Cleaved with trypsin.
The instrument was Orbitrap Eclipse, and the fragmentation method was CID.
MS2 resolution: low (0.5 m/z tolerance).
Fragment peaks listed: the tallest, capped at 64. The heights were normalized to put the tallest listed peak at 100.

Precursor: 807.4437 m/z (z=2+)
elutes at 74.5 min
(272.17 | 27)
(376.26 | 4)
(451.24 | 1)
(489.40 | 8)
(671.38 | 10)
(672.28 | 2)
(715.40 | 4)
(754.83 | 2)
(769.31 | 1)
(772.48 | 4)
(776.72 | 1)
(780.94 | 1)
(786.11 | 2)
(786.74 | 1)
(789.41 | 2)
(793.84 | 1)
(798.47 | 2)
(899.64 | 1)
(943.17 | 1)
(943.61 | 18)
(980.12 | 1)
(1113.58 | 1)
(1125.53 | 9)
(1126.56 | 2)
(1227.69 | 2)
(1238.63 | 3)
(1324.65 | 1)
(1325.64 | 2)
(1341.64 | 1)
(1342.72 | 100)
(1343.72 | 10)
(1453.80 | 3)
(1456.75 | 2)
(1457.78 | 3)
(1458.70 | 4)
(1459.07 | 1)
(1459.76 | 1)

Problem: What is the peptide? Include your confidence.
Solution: [TMTpro]-ALPELDGLNDPR (prob. 99%)

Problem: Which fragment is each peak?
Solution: y2 at 272.17, b1 at 376.26, b2 at 489.40, y6 at 671.38, y6 M+1 at 672.28, b4 at 715.40, precursor-H2O++ at 798.47, b6 at 943.61, y10 at 1125.53, y10 M+1 at 1126.56, b9 at 1227.69, y11 at 1238.63, b10 at 1342.72, b10 M+1 at 1343.72

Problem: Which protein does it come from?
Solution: Dimethylglycine oxidase (KY5_1140, A0A291Q3R3), residues 239 to 250.

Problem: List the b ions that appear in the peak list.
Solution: b1, b2, b4, b6, b9 and b10.

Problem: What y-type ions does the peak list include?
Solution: y2, y6, y10 and y11.